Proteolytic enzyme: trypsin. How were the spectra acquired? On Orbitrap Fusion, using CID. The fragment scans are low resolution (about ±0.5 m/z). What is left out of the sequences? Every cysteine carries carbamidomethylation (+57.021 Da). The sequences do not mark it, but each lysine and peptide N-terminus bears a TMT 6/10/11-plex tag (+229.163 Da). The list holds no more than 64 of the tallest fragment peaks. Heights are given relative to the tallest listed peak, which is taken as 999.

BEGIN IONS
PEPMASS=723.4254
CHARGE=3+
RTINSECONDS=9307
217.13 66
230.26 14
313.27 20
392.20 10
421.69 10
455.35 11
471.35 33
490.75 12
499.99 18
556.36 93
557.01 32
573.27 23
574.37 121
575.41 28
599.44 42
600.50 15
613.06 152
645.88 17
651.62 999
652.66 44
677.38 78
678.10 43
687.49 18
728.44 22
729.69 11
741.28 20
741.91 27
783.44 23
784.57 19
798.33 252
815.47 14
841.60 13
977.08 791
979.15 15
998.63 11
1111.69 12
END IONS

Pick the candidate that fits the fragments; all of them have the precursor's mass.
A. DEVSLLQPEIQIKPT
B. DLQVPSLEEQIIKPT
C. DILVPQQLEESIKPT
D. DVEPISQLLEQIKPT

Best fit: D

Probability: 99%
Fragment assignments: 217.13 = y2; 574.37 = y3; 687.49 = y4; 573.27 = b3; 783.44 = b5; 998.63 = b7; 1111.69 = b8; 613.06 = b9^2+; 677.38 = b10^2+; 556.36 = b8^2+ or y3-H2O; 798.33 = b12^2+ or y12^2+; 575.41 = y3 isotope